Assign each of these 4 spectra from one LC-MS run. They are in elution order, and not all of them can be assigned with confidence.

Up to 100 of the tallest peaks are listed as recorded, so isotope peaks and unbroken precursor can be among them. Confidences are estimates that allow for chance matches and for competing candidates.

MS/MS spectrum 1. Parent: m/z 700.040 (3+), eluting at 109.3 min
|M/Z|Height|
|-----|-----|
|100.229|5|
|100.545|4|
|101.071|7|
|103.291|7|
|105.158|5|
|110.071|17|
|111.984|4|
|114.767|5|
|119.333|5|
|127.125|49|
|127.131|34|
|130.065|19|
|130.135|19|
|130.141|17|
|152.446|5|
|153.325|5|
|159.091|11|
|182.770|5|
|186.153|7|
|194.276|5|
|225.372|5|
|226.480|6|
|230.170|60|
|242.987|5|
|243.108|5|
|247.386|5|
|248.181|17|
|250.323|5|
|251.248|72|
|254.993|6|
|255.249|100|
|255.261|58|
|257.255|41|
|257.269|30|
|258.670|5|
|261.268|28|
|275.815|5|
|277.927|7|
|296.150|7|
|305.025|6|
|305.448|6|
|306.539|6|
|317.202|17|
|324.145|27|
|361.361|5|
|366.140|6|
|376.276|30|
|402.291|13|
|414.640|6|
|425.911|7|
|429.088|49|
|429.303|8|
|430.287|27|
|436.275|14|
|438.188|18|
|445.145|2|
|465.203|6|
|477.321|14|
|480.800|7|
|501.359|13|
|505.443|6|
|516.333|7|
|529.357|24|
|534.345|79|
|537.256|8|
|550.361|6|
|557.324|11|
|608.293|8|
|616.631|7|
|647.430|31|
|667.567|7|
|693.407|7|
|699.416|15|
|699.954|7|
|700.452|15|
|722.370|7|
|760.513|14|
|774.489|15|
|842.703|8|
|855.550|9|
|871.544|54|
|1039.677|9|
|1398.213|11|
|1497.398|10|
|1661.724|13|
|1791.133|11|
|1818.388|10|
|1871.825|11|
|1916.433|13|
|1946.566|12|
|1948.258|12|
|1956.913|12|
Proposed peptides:
  WHNVAGWTGQGGSLLGTK[TMT6plex] [0.99]
Modifications: a TMT 6/10/11-plex tag on K18 | Share of listed intensity explained: 32% | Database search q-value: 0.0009 | Protein match: ATP-dependent 6-phosphofructokinase (A0A3Q2GNP6) | Location: 452-469 | Neutral mass: 2097.098 Da | Stretches of unproven order: W1-H2, G6-S13
Peak annotations: 101.07 is Q immonium, 110.07 is H immonium, 127.13 is reporter ion, 127.13 is reporter ion, 130.14 is reporter ion, 130.14 is reporter ion, 159.09 is W immonium, 230.17 is intact tag, 243.11 is int. GQG, 258.67 is y3-H2O(2+), 296.15 is a2, 324.15 is b2, 376.28 is y1, 438.19 is b3, 477.32 is y2, 516.33 is y3-H2O, 534.35 is y3, 537.26 is b4, 608.29 is b5, 647.43 is y4, 760.51 is y5

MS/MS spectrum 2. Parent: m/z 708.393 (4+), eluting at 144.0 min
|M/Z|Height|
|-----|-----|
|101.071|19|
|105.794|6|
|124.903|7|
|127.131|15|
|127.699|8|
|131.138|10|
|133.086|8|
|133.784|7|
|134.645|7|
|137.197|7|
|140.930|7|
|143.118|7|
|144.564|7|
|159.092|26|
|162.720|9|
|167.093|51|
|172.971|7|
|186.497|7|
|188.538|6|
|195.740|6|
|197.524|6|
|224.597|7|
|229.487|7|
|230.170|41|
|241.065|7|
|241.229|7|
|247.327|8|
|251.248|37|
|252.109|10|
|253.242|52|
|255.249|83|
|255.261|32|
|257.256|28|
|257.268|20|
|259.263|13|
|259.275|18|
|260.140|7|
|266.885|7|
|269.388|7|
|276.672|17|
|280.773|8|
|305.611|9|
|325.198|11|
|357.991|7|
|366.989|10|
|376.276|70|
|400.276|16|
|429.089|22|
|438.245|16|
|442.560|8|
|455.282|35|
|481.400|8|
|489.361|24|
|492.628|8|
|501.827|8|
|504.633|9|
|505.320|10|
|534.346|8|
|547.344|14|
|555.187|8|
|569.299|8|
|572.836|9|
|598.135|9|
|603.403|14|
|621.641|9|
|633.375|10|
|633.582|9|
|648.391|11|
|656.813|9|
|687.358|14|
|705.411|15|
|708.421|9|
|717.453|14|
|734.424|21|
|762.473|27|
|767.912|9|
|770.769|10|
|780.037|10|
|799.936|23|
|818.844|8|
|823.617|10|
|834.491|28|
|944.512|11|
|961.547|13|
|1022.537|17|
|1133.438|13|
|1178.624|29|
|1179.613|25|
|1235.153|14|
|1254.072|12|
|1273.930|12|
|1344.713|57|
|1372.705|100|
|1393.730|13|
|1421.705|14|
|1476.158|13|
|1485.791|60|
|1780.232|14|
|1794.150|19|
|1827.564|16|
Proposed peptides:
  [TMT6plex]-VAFTGSTEVGH[Carbamidomethyl]LIQQAAGSSNLK[TMT6plex] [0.75]
Neutral mass: 2829.543 Da
Peak annotations: 101.07 is Q immonium, 127.13 is reporter ion, 131.14 is reporter ion, 230.17 is intact tag, 376.28 is y1, 400.28 is b2, 489.36 is y2, 547.34 is b3, 603.40 is y3, 648.39 is b4, 705.41 is b5, 799.94 is b13(2+), 834.49 is y6, 1022.54 is b8, 1178.62 is b10, 1344.71 is a11, 1372.71 is b11, 1485.79 is b12

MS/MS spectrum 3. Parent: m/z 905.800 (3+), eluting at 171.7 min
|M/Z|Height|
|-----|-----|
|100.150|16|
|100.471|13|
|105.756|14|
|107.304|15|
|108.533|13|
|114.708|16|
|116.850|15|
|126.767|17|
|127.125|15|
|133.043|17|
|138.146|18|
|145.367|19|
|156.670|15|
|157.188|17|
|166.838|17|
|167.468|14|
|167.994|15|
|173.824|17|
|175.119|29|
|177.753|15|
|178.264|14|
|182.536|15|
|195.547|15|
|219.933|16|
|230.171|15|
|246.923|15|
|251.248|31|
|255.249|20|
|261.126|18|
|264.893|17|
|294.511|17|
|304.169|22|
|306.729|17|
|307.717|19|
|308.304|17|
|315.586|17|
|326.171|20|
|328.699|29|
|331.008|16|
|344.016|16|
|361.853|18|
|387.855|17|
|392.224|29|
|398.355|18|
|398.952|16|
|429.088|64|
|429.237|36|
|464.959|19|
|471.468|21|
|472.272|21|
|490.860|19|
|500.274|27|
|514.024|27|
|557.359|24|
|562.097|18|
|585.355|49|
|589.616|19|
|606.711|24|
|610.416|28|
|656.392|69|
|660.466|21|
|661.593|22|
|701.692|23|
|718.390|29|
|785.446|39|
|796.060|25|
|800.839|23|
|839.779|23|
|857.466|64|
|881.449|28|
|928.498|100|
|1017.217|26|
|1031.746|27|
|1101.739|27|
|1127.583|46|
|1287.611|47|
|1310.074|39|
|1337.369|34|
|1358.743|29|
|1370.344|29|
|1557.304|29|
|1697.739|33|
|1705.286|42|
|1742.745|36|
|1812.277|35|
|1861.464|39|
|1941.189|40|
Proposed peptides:
  [TMT6plex]-AGNLASGGAAGATSLC[Carbamidomethyl]FVYPLDFAR [0.90]
Modifications: a TMT 6/10/11-plex tag on the N-terminus and carbamidomethylation on C16 | Share of listed intensity explained: 26% | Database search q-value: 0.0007 | Neutral mass: 2714.378 Da | Stretches of unproven order: A1-N3, S6-G8, A10-A12, T13-L15, C16-V18, P20-A24
Peak annotations: 127.13 is reporter ion, 133.04 is C(cam) immonium, 175.12 is y1, 230.17 is intact tag, 326.17 is int. PLD, 472.27 is b3, 557.36 is a4, 585.36 is b4, 656.39 is b5, 718.39 is y6, 857.47 is b8, 881.45 is y7, 928.50 is b9, 1127.58 is b12, 1287.61 is y10

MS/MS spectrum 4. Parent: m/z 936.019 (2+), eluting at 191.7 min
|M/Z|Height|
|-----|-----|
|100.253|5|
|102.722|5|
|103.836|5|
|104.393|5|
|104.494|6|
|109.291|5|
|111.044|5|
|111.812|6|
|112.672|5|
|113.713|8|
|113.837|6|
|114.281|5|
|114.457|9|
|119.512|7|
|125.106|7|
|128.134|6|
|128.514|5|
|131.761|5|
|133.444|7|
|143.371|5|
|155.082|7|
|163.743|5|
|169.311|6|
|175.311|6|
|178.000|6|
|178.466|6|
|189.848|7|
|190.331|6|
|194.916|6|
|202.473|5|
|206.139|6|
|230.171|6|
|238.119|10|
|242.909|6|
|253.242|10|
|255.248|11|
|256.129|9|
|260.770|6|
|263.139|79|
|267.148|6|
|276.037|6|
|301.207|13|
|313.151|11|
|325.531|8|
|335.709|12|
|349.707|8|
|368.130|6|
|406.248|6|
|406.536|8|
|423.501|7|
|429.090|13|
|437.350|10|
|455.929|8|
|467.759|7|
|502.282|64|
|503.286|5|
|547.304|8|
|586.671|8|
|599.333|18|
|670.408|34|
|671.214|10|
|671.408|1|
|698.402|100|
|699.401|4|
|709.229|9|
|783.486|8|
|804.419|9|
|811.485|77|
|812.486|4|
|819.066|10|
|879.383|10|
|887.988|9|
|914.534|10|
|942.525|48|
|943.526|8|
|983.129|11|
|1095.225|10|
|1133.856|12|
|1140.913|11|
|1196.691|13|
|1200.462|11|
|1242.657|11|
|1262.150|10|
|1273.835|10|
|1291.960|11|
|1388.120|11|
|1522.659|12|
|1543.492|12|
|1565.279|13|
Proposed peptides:
  [TMT6plex]-ASNPVIMIGPGTGIAPF [0.85]
Modifications: a TMT 6/10/11-plex tag on the N-terminus | Share of listed intensity explained: 48% | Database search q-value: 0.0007 | Protein match: NADPH--cytochrome P450 reductase (POR, A0A3Q2CN51) | Location: 522-538 | Neutral mass: 1870.023 Da | Stretches of unproven order: S2-N3, I8-A15, P16-F17
Peak annotations: 128.13 is reporter ion, 230.17 is intact tag, 238.12 is int. PGT-H2O, 256.13 is int. PGT, 263.14 is y2, 301.21 is b1, 313.15 is int. GPGT, 502.28 is b3, 503.29 is b3 iso1, 599.33 is b4, 670.41 is a5, 671.41 is a5 iso1, 698.40 is b5, 699.40 is b5 iso1, 783.49 is a6, 811.49 is b6, 812.49 is b6 iso1, 914.53 is a7, 942.53 is b7, 943.53 is b7 iso1

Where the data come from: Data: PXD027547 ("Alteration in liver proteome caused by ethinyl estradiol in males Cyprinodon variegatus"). Taxon: Cyprinodon variegatus. Experimental condition: run type: fraction series; material: liver; sex: male; TMT mix: 5 ethinyl estradiol 100 ng/L pools and 5 solvent control (DMSO) pools; time: 7 days exposure. Proteolysis was carried out with trypsin. MS/MS acquired on LTQ Orbitrap Elite.